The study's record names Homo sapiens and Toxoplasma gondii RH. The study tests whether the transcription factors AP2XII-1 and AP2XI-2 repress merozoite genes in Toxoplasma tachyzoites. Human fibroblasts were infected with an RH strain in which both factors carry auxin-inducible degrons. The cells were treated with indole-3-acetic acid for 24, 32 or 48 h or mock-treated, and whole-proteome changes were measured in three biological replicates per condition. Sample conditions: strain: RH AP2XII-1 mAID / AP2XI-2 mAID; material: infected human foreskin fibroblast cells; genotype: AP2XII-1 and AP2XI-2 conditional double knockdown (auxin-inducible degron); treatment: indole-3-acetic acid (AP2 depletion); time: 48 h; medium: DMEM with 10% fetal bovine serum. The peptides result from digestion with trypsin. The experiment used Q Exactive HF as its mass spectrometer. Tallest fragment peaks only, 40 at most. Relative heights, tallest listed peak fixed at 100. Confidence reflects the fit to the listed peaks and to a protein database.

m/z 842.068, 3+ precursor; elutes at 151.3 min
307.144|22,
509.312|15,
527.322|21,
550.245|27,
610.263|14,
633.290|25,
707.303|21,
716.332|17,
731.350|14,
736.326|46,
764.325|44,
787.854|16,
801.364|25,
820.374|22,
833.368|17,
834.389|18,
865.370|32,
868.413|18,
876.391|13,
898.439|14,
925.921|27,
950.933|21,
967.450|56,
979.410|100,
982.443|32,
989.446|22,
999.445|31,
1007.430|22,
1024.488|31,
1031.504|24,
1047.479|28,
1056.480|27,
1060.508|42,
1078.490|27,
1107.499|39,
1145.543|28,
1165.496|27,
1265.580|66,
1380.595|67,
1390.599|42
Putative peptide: GIDKLM(ox)VEELDGTKNEWGWC(cam)K
Confidence: firm
Mods: oxidation on M6 and carbamidomethylation on C20
Chemical formula: C110H170N28O36S2
Calculated mass: 2523.1774 Da
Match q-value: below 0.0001
Source protein: Enolase 2 (ENO2, Q9BPL7)
Measured neutral mass: 2523.182 Da
Order taken from the database: G1-L5, G12-T13, G18-W19, C20-K21
Fragment annotation:
307.144|22 (y2),
509.312|15 (b5-18),
527.322|21 (b5),
550.245|27 (y4),
610.263|14 (unknown),
633.290|25 (y10^2+),
707.303|21 (unknown),
716.332|17 (unknown),
731.350|14 (unknown),
736.326|46 (y5),
764.325|44 (unknown),
787.854|16 (unknown),
801.364|25 (unknown),
820.374|22 (unknown),
833.368|17 (unknown),
834.389|18 (unknown),
865.370|32 (y6),
868.413|18 (unknown),
876.391|13 (y14^2+),
898.439|14 (unknown),
925.921|27 (y15^2+),
950.933|21 (unknown),
967.450|56 (unknown),
979.410|100 (y7),
982.443|32 (unknown),
989.446|22 (unknown),
999.445|31 (y16^2+),
1007.430|22 (unknown),
1024.488|31 (unknown),
1031.504|24 (b9),
1047.479|28 (y17-17^2+),
1056.480|27 (unknown),
1060.508|42 (unknown),
1078.490|27 (unknown),
1107.499|39 (y8),
1145.543|28 (unknown),
1165.496|27 (unknown),
1265.580|66 (y10),
1380.595|67 (y11),
1390.599|42 (unknown)